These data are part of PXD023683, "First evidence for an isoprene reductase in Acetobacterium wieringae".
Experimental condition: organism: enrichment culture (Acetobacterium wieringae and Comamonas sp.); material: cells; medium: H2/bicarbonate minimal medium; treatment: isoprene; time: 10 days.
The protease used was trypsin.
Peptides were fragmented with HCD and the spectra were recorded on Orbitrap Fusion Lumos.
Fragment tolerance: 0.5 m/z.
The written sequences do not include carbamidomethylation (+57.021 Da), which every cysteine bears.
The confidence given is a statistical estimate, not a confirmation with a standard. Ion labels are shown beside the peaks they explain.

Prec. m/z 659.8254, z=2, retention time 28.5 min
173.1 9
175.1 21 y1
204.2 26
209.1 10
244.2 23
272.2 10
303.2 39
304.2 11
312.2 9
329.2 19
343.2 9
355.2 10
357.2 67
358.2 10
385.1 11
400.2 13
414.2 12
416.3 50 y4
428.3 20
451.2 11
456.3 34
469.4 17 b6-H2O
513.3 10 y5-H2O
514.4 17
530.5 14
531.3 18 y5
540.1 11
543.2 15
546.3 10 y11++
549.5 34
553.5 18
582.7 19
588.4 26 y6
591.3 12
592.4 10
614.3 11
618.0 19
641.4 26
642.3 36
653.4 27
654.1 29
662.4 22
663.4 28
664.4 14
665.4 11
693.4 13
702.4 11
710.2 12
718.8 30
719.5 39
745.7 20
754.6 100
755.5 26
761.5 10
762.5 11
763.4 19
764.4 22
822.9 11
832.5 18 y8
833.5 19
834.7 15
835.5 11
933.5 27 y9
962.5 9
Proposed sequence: IGGGTTMIGDPSGR 90%
Formula: C53H91N17O20S; Calculated mass: 1317.6347 Da; Intensity explained: 15%; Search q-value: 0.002; Specificity: one end was not made by the enzyme; Residues the ladder does not order: I1-G3, G4-T5, M7-I8, P11-G13